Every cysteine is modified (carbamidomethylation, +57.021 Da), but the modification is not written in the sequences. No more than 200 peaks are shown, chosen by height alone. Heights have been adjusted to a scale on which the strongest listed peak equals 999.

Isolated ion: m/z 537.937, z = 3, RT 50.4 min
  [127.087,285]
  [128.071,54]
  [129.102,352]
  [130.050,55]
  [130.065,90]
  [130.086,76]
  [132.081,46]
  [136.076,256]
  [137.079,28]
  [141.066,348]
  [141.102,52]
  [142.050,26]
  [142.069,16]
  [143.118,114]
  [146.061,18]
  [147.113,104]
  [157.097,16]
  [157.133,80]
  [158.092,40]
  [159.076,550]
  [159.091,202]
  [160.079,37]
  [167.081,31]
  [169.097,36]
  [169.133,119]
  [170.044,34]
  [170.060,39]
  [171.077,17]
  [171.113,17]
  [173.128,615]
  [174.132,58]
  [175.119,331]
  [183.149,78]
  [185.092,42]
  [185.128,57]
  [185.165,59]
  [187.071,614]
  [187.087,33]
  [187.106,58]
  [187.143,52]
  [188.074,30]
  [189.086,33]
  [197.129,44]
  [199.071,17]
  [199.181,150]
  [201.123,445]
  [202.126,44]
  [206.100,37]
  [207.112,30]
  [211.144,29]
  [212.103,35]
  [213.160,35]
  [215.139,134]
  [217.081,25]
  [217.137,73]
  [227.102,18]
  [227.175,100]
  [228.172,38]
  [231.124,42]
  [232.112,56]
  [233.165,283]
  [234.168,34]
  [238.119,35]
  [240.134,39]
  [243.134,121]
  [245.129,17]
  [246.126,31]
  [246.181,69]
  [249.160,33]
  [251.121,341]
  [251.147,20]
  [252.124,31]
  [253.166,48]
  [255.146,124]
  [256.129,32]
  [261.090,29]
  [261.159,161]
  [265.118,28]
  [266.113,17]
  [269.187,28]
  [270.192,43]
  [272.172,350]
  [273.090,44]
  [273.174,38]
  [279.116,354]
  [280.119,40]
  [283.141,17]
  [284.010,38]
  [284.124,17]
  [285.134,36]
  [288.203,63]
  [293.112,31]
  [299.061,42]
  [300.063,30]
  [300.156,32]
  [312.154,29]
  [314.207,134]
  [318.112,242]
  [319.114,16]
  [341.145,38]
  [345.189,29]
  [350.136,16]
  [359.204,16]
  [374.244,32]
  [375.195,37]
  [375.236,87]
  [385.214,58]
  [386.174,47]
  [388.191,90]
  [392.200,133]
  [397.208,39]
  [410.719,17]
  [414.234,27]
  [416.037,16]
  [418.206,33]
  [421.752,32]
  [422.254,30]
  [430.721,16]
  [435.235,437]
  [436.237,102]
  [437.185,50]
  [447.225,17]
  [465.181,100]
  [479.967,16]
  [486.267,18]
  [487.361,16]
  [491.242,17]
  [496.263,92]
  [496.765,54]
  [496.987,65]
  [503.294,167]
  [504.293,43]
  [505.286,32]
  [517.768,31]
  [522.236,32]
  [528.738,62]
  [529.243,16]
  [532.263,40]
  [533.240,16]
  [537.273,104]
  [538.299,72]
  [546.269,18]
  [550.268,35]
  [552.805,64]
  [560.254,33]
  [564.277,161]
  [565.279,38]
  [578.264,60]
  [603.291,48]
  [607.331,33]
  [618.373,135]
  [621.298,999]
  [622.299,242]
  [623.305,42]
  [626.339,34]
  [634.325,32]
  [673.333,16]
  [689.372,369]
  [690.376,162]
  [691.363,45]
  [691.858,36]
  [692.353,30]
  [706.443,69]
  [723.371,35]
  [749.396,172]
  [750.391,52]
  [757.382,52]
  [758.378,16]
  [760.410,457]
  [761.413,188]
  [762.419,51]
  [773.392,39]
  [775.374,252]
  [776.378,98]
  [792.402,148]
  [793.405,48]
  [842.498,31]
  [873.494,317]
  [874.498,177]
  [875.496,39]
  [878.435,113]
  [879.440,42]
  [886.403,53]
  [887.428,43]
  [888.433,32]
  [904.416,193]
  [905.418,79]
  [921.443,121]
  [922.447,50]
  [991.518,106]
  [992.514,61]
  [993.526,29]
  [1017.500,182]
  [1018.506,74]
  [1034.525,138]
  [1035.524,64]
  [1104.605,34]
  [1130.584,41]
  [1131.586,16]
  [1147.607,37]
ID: GEMFILEK(carb)GEYPR [highly likely, 90%]
Calculated mass: 1610.7763 Da; Matched intensity: 38%; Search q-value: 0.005; From protein: Beta-crystallin B1 (CRYBB1, P53674); Measured neutral mass: 1610.789 Da
Assigned peaks: 175.119 = y1, 272.172 = y2, 435.235 = y3, 564.277 = y4, 621.298 = y5, 792.402 = y6, 921.443 = y7, 1034.525 = y8, 517.768 = y8²⁺, 1147.607 = y9, 187.071 = b2, 318.112 = b3, 465.181 = b4, 578.264 = b5, 158.092 = y1-NH3, 255.146 = y2-NH3, 418.206 = y3-NH3, 546.269 = y4-H2O, 603.291 = y5-H2O, 775.374 = y6-NH3, 388.191 = y6-NH3²⁺, 904.416 = y7-NH3, 1017.500 = y8-NH3, 1130.584 = y9-NH3, 560.254 = b5-H2O, 673.333 = b6-H2O, 159.076 = a2, 437.185 = a4, 550.268 = a5, 350.136 = int(GEY), 374.244 = int(FIL), 392.200 = int(MFI), 414.234 = int(LEK(carb)), 505.286 = int(MFIL), 136.076 = Imm-Y, 137.079 = Imm-Y iso1, 160.079 = a2 iso1, 273.174 = y2 iso1, 319.114 = b3 iso1, 436.237 = y3 iso1, 565.279 = y4 iso1, 622.299 = y5 iso1, 623.305 = y5 iso2, 776.378 = y6-NH3 iso1, 793.405 = y6 iso1, 905.418 = y7-NH3 iso1, 922.447 = y7 iso1, 1018.506 = y8-NH3 iso1, 1035.524 = y8 iso1, 1131.586 = y9-NH3 iso1

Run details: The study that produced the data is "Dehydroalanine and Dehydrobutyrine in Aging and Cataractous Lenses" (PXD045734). Species: Homo sapiens. The peptides result from digestion with trypsin. Spectra were recorded on Q Exactive using HCD fragmentation.